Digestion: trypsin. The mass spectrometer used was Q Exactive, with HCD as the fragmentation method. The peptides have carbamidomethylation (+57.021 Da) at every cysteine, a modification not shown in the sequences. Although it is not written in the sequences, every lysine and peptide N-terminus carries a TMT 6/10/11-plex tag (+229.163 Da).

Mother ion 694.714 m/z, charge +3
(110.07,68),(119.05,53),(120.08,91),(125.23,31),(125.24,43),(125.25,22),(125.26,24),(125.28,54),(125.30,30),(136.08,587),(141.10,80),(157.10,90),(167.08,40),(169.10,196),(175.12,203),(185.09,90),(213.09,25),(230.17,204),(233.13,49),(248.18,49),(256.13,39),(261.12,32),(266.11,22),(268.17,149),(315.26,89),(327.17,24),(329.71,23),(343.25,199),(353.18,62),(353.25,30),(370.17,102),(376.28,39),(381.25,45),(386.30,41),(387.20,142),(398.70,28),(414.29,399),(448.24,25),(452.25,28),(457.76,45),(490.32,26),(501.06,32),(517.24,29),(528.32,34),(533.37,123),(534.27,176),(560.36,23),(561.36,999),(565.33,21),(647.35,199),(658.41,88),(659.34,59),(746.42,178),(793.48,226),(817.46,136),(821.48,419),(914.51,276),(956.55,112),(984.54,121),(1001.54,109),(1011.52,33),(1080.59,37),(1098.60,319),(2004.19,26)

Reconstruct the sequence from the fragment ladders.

Converting the precursor at m/z 694.714 (3+) to neutral mass gives 2081.120 Da.

For the y series, read from the C-terminus and start from water plus a proton (19.018):
y1 175.12: +156.10 = R
y3 387.20: +212.08 = perhaps D + P (order unknown)
y4 534.27: +147.07 = F
y5 647.35: +113.08 = L/I
y6 746.42: +99.07 = V
y7 817.46: +71.04 = A
y8 914.51: +97.05 = P
y9 1001.54: +87.03 = S
y10 1098.60: +97.06 = P
From: last y ion; to: whole peptide (MH+); difference: 983.53 = an unassigned stretch

Starting from a proton (1.007), the b series reads from the N-terminus:
b1 343.25: +342.24 = L/I with the terminal +229.16
b2 414.29: +71.04 = A
b3 561.36: +147.07 = F
b4 658.41: +97.05 = P
b5 821.48: +163.07 = Y
b6 984.54: +163.06 = Y

Putting the steps together: LAFPYYPSPAVLF[gap 212.08]R. This is not a full sequence. Read L as L or I.

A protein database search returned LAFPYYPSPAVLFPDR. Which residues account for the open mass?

PD accounts for the 212.08 gap (calc. 212.080).
Total: 2081.119 Da calculated, 2081.120 Da from the precursor.

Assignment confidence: confident, 99%
What each peak is:
| m/z | ion |
|---|---|
| 175.12 | y1 |
| 387.20 | y3 |
| 534.27 | y4 |
| 647.35 | y5 |
| 746.42 | y6 |
| 817.46 | y7 |
| 914.51 | y8 |
| 457.76 | y8(2+) |
| 1001.54 | y9 |
| 1098.60 | y10 |
| 343.25 | b1 |
| 414.29 | b2 |
| 561.36 | b3 |
| 658.41 | b4 |
| 821.48 | b5 |
| 984.54 | b6 |
| 370.17 | y3-NH3 |
| 517.24 | y4-NH3 |
| 1080.59 | y10-H2O |
| 315.26 | a1 |
| 386.30 | a2 |
| 533.37 | a3 |
| 793.48 | a5 |
| 956.55 | a6 |
| 141.10 | PA-CO internal |
| 157.10 | PS-CO internal |
| 167.08 | PS-H2O internal |
| 169.10 | PA internal |
| 185.09 | PS internal |
| 213.09 | PD internal |
| 233.13 | PY-CO internal |
| 256.13 | SPA internal |
| 261.12 | PY internal |
| 268.17 | PAV internal |
| 353.18 | PSPA internal |
| 381.25 | PAVL internal |
| 452.25 | PSPAV internal |
| 528.32 | PAVLF internal |
| 565.33 | PSPAVL internal |
| 120.08 | imm. F |
| 136.08 | imm. Y |
| 230.17 | intact tag |